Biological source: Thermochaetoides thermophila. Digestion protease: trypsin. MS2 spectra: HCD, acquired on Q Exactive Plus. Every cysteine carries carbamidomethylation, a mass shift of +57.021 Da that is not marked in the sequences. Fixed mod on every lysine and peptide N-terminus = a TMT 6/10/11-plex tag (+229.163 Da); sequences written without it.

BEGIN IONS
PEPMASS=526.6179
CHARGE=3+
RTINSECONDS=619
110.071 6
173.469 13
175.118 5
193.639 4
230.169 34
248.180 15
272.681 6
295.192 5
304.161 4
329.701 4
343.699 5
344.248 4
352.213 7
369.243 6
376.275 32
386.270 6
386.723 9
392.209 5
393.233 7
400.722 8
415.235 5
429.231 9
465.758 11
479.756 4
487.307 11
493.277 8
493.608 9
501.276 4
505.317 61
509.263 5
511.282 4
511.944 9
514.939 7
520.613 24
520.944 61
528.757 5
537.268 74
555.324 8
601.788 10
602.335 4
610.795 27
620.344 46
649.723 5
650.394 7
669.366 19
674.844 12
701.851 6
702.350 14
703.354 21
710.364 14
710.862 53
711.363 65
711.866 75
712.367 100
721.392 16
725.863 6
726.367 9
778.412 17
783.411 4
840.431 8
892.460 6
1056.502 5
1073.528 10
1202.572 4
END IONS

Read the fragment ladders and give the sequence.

Precursor (3+) at m/z 526.6179: neutral mass 1576.832 Da.

y ions read from the C-terminal end; the starting point is water plus a proton (19.018):
y1 376.275: +357.257 = K(+229.16)
y2 505.317: +129.042 = E
y3 620.344: +115.027 = D
y4 721.392: +101.048 = T
y5 778.412: +57.020 = G
y6 892.460: +114.048 = N
Delta (MH+ - last y): 685.38 = an unresolved gap

b ions, from the N-terminus, starting at a proton (1.007):
b1 386.270: +385.263 = R with the terminal +229.16
b? 1073.528: +687.258 = an unresolved gap
b? 1202.572: +129.044 = E
From the last b ion up to MH+ less water: 357.26 = K(+229.16)

The complement of y 892.460 lies 300.12 from b 386.270: possibly H + Y, or N + W

From these steps alone: R[gap 300.12]NGTDEK.

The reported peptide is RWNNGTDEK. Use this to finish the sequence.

- WN: calculated 300.122, observed 300.12
The whole peptide comes to 1576.836 Da, against 1576.832 measured.

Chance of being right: 0.99
Ion assignments:
376.28 y1
505.32 y2
620.34 y3
721.39 y4
778.41 y5
892.46 y6
386.27 b1
193.64 b1++
343.70 b3++
400.72 b4++
429.23 b5++
479.76 b6++
1073.53 b7
537.27 b7++
1202.57 b8
601.79 b8++
487.31 y2-H2O
602.34 y3-H2O
555.32 b2-NH3
669.37 b3-NH3
783.41 b4-NH3
392.21 b4-NH3++
840.43 b5-NH3
1056.50 b7-NH3
528.76 b7-NH3++
520.61 precursor-H2O+++
520.94 precursor-NH3+++
230.17 whole tag